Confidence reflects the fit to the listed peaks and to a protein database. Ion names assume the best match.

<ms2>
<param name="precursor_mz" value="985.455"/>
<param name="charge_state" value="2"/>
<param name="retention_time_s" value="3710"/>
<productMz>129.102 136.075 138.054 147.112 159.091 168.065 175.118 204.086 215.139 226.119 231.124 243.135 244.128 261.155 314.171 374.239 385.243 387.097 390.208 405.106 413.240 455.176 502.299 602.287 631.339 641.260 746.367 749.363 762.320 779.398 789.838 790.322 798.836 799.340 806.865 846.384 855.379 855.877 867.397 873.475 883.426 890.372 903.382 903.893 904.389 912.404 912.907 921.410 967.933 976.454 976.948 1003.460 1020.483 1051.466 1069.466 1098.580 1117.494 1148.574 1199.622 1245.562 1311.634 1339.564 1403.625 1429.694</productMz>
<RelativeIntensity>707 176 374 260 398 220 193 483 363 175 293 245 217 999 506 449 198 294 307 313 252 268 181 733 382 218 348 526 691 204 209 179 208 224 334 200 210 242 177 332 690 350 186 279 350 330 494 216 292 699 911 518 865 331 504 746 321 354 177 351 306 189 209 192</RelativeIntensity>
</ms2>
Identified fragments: y1 = 147.112; y2 = 261.155; y3 = 374.239; y4 = 502.299; y5 = 631.339; y6 = 746.367; y7 = 883.426; y8 = 1020.483; y9 = 1148.574; y10 = 1311.634; y11++ = 749.363; b2 = 243.135; b10 = 1339.564; b12++ = 798.836; b13++ = 855.379; b14++ = 912.404; y1-H2O = 129.102; y2-NH3 = 244.128; y8-NH3 = 1003.460; y13-NH3++ = 855.877; b4-H2O = 455.176; b5-H2O = 641.260; b8-H2O = 1069.466; b12-H2O++ = 789.838; b12-NH3++ = 790.322; b14-NH3++ = 903.893; a2 = 215.139; prec-H2O++ = 976.454; prec-NH3++ = 976.948; Y immonium = 136.075; W immonium = 159.091; b12++ 13C = 799.340; b14-NH3++ 13C = 904.389; b14++ 13C = 912.907
ID: ELDDWYKHHDEQLNK - very high, 99%
Modifications: none
Chemical formula: C87H124N24O29
Share of listed intensity explained: 58%
Backbone bonds with an ion: 12 of 14
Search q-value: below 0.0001
Precursor neutral mass: 1968.895 Da

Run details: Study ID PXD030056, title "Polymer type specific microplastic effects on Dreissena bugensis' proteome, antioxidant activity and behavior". Source species: Dreissena rostriformis bugensis. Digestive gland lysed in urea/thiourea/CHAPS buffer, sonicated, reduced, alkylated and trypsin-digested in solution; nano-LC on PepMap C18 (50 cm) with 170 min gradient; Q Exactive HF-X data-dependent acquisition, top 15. Digestion of the proteins employed trypsin. Instrument: Q Exactive HF-X.